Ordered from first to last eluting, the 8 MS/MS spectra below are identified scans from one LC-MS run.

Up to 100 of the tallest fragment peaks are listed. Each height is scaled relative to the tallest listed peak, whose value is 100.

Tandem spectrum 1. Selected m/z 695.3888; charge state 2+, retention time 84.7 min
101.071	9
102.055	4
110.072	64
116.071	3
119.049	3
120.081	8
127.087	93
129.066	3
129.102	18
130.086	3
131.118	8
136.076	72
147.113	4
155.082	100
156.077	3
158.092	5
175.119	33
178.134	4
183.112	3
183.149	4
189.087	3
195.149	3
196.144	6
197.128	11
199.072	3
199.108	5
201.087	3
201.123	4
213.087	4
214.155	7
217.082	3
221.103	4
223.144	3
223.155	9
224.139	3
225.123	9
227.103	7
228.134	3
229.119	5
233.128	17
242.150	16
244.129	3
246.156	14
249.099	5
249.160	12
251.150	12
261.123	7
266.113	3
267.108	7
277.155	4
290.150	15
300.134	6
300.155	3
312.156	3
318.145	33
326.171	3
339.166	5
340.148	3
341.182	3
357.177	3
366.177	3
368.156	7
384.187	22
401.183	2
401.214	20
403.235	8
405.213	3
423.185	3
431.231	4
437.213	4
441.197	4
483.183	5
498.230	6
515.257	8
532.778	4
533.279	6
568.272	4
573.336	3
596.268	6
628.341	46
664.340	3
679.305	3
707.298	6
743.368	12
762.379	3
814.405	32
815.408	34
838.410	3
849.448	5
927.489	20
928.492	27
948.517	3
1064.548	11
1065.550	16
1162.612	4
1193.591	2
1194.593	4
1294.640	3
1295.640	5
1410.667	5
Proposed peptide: KVDVVFELVDAR
ID confidence: probable
Intensity explained: 8%; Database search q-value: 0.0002; Observed mass: 1388.763 Da
Ion assignments:
| m/z | ion |
|---|---|
| 175.119 | y(1) |
| 246.156 | y(2) |
| 573.336 | y(5) |
| 849.448 | y(7) |
| 948.517 | y(8) |
| 1162.612 | y(10) |
| 158.092 | y(1)-NH3 |
| 326.171 | b(3)-NH3 |
| 102.055 | Imm-E |
| 120.081 | Imm-F |
Probably co-isolated: GPYLQLDTEHLADLNPER [z=3] - b(2) 155.082, b(3) 318.145, y(3) 401.214, b(4) 431.231, y(4) 515.257, y(5) 628.341, y(6) 743.368, y(7) 814.405, y(8) 927.489, y(9) 1064.548, y(10) 1193.591, y(11) 1294.640

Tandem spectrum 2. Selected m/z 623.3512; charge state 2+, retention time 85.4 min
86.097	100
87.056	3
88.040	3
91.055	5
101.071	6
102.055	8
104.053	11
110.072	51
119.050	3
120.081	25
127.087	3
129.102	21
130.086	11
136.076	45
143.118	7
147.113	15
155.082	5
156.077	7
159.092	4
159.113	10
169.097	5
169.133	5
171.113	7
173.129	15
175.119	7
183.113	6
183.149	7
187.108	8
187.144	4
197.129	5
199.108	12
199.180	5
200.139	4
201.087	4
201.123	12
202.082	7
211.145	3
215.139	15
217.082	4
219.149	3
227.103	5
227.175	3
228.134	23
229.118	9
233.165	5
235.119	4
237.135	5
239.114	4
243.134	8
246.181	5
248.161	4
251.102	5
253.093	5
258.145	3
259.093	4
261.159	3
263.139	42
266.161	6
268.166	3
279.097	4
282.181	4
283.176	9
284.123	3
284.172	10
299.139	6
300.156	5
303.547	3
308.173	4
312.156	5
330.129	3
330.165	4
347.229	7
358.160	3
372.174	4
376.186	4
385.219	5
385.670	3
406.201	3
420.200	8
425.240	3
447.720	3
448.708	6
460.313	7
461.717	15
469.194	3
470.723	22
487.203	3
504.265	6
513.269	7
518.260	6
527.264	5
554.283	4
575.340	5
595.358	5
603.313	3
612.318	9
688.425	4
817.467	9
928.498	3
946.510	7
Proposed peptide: VSLEELDLTVK
ID confidence: confident
Intensity explained: 29%; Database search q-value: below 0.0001; Observed mass: 1244.688 Da
Ion assignments:
| m/z | ion |
|---|---|
| 147.113 | y(1) |
| 246.181 | y(2) |
| 347.229 | y(3) |
| 460.313 | y(4) |
| 575.340 | y(5) |
| 688.425 | y(6) |
| 817.467 | y(7) |
| 946.510 | y(8) |
| 187.108 | b(2) |
| 129.102 | y(1)-H2O |
| 130.086 | y(1)-NH3 |
| 928.498 | y(8)-H2O |
| 169.097 | b(2)-H2O |
| 282.181 | b(3)-H2O |
| 159.113 | a(2) |
| 312.156 | int. SLE-H2O |
| 330.165 | int. SLE |
| 358.160 | int. ELD |
| 372.174 | int. LEE |
| 487.203 | int. EELD |
| 86.097 | Imm-L/I |
| 88.040 | Imm-D |
| 102.055 | Imm-E |

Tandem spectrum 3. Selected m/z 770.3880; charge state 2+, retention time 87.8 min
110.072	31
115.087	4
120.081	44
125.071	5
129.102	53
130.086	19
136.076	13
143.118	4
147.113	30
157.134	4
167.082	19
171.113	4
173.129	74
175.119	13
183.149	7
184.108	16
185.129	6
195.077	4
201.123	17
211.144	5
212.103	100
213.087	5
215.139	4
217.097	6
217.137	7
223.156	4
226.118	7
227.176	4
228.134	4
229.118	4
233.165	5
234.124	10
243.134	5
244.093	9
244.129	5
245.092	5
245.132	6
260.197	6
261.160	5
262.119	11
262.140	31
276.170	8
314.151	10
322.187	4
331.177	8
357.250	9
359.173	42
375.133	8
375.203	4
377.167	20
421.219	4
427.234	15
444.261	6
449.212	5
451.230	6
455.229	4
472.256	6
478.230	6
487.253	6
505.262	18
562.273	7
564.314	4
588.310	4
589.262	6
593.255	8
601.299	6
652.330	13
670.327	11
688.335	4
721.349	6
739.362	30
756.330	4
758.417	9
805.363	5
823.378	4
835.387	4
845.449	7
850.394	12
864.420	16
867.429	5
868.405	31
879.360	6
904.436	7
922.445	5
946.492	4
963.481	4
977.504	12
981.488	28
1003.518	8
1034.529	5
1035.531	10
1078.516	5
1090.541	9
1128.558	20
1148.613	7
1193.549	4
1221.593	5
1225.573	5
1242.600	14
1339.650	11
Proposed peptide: SLPNFLESFKDDK
ID confidence: confident
Intensity explained: 49%; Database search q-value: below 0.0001; Observed mass: 1538.761 Da
Ion assignments:
| m/z | ion |
|---|---|
| 147.113 | y(1) |
| 262.140 | y(2) |
| 377.167 | y(3) |
| 505.262 | y(4) |
| 652.330 | y(5) |
| 739.362 | y(6) |
| 868.405 | y(7) |
| 981.488 | y(8) |
| 1128.558 | y(9) |
| 1242.600 | y(10) |
| 1339.650 | y(11) |
| 670.327 | y(11)(2+) |
| 201.123 | b(2) |
| 129.102 | y(1)-H2O |
| 130.086 | y(1)-NH3 |
| 244.129 | y(2)-H2O |
| 487.253 | y(4)-H2O |
| 721.349 | y(6)-H2O |
| 850.394 | y(7)-H2O |
| 963.481 | y(8)-H2O |
| 1225.573 | y(10)-NH3 |
| 688.335 | b(12)-H2O(2+) |
| 173.129 | a(2) |
| 359.173 | int. PNF |
| 375.203 | int. NFL |
| 472.256 | int. LPNF |
| 478.230 | int. SFKD |
| 601.299 | int. PNFLE |
| 120.081 | Imm-F |
Probably co-isolated: LAHEINADLIMSGTSGLNAVER [z=3] - y(1) 175.119, b(2) 185.129, b(3) 322.187, b(4) 451.230, b(5) 564.314, y(5) 588.310, y(7) 758.417, y(8) 845.449, b(8) 864.420, y(9) 946.492, b(9) 977.504, y(10) 1003.518, y(12) 1221.593

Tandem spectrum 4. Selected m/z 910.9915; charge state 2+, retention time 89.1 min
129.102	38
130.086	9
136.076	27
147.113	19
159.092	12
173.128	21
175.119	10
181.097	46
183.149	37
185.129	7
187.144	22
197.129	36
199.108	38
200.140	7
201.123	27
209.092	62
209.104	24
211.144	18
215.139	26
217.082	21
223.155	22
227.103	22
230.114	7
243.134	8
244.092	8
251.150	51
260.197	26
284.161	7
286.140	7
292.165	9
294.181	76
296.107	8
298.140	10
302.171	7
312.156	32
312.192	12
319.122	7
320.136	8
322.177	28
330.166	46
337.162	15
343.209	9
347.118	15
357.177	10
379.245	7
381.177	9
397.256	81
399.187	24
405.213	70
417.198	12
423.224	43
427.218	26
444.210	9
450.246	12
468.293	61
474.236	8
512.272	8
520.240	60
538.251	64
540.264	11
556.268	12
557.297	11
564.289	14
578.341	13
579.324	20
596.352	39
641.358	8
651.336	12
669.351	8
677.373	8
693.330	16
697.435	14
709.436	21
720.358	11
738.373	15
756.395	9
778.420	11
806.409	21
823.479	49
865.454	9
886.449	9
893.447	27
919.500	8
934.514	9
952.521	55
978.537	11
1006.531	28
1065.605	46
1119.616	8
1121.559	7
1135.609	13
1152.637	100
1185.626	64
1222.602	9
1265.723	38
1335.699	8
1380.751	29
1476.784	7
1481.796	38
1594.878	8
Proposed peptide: EPITDLSLENIQAHLK
ID confidence: confident
Intensity explained: 65%; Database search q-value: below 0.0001; Observed mass: 1819.968 Da
Ion assignments:
| m/z | ion |
|---|---|
| 147.113 | y(1) |
| 260.197 | y(2) |
| 397.256 | y(3) |
| 468.293 | y(4) |
| 596.352 | y(5) |
| 709.436 | y(6) |
| 823.479 | y(7) |
| 952.521 | y(8) |
| 1065.605 | y(9) |
| 1152.637 | y(10) |
| 1265.723 | y(11) |
| 1380.751 | y(12) |
| 1481.796 | y(13) |
| 1594.878 | y(14) |
| 227.103 | b(2) |
| 669.351 | b(6) |
| 129.102 | y(1)-H2O |
| 130.086 | y(1)-NH3 |
| 379.245 | y(3)-H2O |
| 579.324 | y(5)-NH3 |
| 934.514 | y(8)-H2O |
| 1135.609 | y(10)-NH3 |
| 209.092 | b(2)-H2O |
| 322.177 | b(3)-H2O |
| 423.224 | b(4)-H2O |
| 538.251 | b(5)-H2O |
| 651.336 | b(6)-H2O |
| 738.373 | b(7)-H2O |
| 199.108 | a(2) |
| 312.192 | a(3) |
| 173.128 | int. LS-CO |
| 183.149 | int. PI-CO |
| 187.144 | int. IT-CO |
| 197.129 | int. IT-H2O |
| 201.123 | int. LS |
| 209.104 | int. AH |
| 211.144 | int. PI |
| 215.139 | int. IT |
| 217.082 | int. TD |
| 223.155 | int. HL-CO |
| 243.134 | int. LE |
| 244.092 | int. EN |
| 251.150 | int. HL |
| 312.156 | int. ITD-H2O |
| 330.166 | int. ITD |
| 337.162 | int. QAH |
| 357.177 | int. LEN |
| 417.198 | int. TDLS |
| 427.218 | int. PITD |
| 444.210 | int. SLEN |
| 450.246 | int. IQAH |

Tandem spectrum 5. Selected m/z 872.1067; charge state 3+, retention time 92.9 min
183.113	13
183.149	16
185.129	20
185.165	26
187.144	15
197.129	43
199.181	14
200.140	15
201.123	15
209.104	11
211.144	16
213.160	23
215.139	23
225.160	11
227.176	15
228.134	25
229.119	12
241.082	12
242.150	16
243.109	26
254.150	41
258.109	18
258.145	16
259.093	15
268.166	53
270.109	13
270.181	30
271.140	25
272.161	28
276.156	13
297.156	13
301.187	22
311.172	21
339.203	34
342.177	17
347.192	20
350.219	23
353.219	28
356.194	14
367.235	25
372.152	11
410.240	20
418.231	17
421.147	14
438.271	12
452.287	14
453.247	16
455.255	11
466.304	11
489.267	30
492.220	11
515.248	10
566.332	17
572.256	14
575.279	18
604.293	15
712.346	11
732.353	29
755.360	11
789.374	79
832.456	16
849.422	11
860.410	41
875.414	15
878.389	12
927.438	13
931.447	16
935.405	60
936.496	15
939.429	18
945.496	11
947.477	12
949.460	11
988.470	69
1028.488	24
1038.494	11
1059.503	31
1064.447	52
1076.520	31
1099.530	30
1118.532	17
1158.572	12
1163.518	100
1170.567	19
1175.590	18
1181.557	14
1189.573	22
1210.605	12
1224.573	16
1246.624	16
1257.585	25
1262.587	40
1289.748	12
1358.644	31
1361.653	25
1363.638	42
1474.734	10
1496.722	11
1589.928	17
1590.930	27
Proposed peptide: AIEEEFGVTAAAPVAVAGAAGGADAAAEK
ID confidence: confident
Intensity explained: 37%; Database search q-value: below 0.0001; Protein: Large ribosomal subunit protein bL12 (rplL, P66061); Location: 25-53; Species: Staphylococcus aureus; Observed mass: 2613.298 Da
Ion assignments:
| m/z | ion |
|---|---|
| 276.156 | y(2) |
| 347.192 | y(3) |
| 418.231 | y(4) |
| 489.267 | y(5) |
| 604.293 | y(6) |
| 732.353 | y(8) |
| 789.374 | y(9) |
| 860.410 | y(10) |
| 931.447 | y(11) |
| 988.470 | y(12) |
| 1059.503 | y(13) |
| 1158.572 | y(14) |
| 185.129 | b(2) |
| 572.256 | b(5) |
| 875.414 | b(8) |
| 1118.532 | b(11) |
| 1189.573 | b(12) |
| 258.145 | y(2)-H2O |
| 228.134 | int. VAG |
| 242.150 | int. AVA |
| 254.150 | int. VTA-H2O |
| 258.109 | int. ADA |
| 268.166 | int. APV |
| 270.181 | int. VAV |
| 271.140 | int. AGAA |
| 272.161 | int. VTA |
| 311.172 | int. AAAP |
| 339.203 | int. AAPV |
| 367.235 | int. PVAV |
| 438.271 | int. PVAVA |

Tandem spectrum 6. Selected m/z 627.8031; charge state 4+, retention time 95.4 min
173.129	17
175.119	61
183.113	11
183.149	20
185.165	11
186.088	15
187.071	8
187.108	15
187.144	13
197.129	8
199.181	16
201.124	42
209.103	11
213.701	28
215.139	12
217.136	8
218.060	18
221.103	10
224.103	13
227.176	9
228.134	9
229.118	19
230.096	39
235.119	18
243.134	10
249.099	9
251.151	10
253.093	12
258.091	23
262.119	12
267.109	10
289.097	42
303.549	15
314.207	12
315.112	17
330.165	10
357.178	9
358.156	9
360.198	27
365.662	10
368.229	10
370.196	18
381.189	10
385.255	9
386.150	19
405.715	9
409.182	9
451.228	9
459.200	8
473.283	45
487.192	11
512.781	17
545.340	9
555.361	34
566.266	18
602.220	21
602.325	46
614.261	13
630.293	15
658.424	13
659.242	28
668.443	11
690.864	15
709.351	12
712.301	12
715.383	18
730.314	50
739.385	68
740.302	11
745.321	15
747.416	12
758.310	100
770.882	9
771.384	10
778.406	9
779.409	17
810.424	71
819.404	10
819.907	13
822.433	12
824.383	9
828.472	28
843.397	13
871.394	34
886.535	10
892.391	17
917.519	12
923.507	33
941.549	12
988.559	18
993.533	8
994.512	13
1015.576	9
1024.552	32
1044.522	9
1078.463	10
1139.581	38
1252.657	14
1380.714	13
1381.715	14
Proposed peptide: GYEHDGVIPC[+57.0215]GALDTLAHEIANR
ID confidence: confident
Intensity explained: 52%; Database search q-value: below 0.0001; Observed mass: 2507.183 Da
Ion assignments:
| m/z | ion |
|---|---|
| 175.119 | y(1) |
| 360.198 | y(3) |
| 473.283 | y(4) |
| 602.325 | y(5) |
| 739.385 | y(6) |
| 370.196 | y(6)(2+) |
| 810.424 | y(7) |
| 405.715 | y(7)(2+) |
| 923.507 | y(8) |
| 1024.552 | y(9) |
| 512.781 | y(9)(2+) |
| 1139.581 | y(10) |
| 1252.657 | y(11) |
| 1380.714 | y(13) |
| 690.864 | y(13)(2+) |
| 770.882 | y(14)(2+) |
| 819.404 | y(15)(2+) |
| 487.192 | b(4) |
| 602.220 | b(5) |
| 659.242 | b(6) |
| 758.310 | b(7) |
| 871.394 | b(8) |
| 740.302 | b(7)-H2O |
| 459.200 | a(4) |
| 730.314 | a(7) |
| 843.397 | a(8) |
| 289.097 | int. C[+57.0215]GA |
| 315.112 | int. PC[+57.0215]G |
| 330.165 | int. LDT |
| 357.178 | int. GALD |
| 386.150 | int. PC[+57.0215]GA |
| 409.182 | int. HDGV |
| 451.228 | int. LAHE |
| 614.261 | int. PC[+57.0215]GALD |
| 771.384 | y(14)(2+) M+1 |
| 819.907 | y(15)(2+) M+1 |
| 1381.715 | y(13) M+1 |

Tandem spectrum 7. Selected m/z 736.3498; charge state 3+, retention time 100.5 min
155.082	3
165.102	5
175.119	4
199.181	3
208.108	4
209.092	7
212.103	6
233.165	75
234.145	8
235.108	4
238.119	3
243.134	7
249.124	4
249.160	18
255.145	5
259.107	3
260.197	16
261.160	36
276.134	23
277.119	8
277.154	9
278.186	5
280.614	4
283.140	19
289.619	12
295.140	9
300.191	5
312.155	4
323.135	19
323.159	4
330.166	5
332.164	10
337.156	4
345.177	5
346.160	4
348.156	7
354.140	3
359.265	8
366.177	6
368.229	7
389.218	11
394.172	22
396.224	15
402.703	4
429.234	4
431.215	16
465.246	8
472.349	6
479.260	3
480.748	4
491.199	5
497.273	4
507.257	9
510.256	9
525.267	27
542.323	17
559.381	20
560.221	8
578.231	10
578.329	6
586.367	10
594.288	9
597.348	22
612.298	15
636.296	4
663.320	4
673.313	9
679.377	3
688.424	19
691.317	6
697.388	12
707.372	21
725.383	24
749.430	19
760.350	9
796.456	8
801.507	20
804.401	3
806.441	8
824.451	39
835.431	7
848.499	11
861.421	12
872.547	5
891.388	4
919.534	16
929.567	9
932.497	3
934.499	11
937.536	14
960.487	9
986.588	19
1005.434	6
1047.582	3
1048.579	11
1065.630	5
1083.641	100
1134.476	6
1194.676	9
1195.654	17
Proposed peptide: HTDHSILGVIENMSYFESK
ID confidence: probable
Intensity explained: 15%; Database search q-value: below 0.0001; Observed mass: 2206.028 Da
Ion assignments:
| m/z | ion |
|---|---|
| 234.145 | y(2) |
| 510.256 | y(4) |
| 673.313 | y(5) |
| 760.350 | y(6) |
| 891.388 | y(7) |
| 1005.434 | y(8) |
| 1134.476 | y(9) |
| 354.140 | b(3) |
| 491.199 | b(4) |
| 578.231 | b(5) |
| 289.619 | b(5)(2+) |
| 691.317 | b(6) |
| 346.160 | b(6)(2+) |
| 804.401 | b(7) |
| 402.703 | b(7)(2+) |
| 861.421 | b(8) |
| 431.215 | b(8)(2+) |
| 960.487 | b(9) |
| 480.748 | b(9)(2+) |
| 345.177 | y(3)-H2O |
| 560.221 | b(5)-H2O |
| 280.614 | b(5)-H2O(2+) |
| 337.156 | b(6)-H2O(2+) |
| 663.320 | a(6) |
| 932.497 | a(9) |
Probably co-isolated: LFQPGGALESLVIK [z=2] - y(2) 260.197, b(2) 261.160, y(3) 359.265, b(3) 389.218, y(4) 472.349, y(5) 559.381, y(6) 688.424, y(7) 801.507, y(8) 872.547, y(9) 929.567, y(10) 986.588, y(11) 1083.641

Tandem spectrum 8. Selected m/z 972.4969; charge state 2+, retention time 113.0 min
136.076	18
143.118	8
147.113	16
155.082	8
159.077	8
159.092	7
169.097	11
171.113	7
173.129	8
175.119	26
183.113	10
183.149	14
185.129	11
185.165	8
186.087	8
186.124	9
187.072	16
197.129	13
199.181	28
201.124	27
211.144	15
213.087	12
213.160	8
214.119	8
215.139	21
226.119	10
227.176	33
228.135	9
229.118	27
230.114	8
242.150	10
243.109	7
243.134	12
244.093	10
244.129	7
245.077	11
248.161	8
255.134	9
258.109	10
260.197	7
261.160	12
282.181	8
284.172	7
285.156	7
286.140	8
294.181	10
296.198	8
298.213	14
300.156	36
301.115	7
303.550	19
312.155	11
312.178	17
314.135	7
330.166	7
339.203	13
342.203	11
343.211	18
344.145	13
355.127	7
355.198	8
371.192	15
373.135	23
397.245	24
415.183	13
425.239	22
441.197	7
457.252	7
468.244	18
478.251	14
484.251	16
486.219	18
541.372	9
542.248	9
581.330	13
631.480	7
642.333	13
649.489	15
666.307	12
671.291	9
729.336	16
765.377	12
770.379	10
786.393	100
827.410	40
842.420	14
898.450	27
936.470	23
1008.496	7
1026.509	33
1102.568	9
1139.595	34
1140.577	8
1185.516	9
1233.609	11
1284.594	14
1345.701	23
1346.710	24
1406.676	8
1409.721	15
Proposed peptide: ADIDALPIQELVEQDFK
ID confidence: probable
Intensity explained: 13%; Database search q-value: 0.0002; Observed mass: 1942.979 Da
Ion assignments:
| m/z | ion |
|---|---|
| 147.113 | y(1) |
| 294.181 | y(2) |
| 666.307 | y(5) |
| 765.377 | y(6) |
| 1345.701 | y(11) |
| 187.072 | b(2) |
| 300.156 | b(3) |
| 415.183 | b(4) |
| 486.219 | b(5) |
| 159.077 | a(2) |
| 1346.710 | y(11) M+1 |

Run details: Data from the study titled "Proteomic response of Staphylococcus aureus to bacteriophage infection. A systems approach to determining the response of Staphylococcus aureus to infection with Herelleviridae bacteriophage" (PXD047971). Species sampled: Staphylococcus aureus. Sample conditions: strain: SA191REV (sequence type 239); material: cells; medium: LB. The proteins underwent trypsin digestion. The spectra were recorded on Q Exactive HF.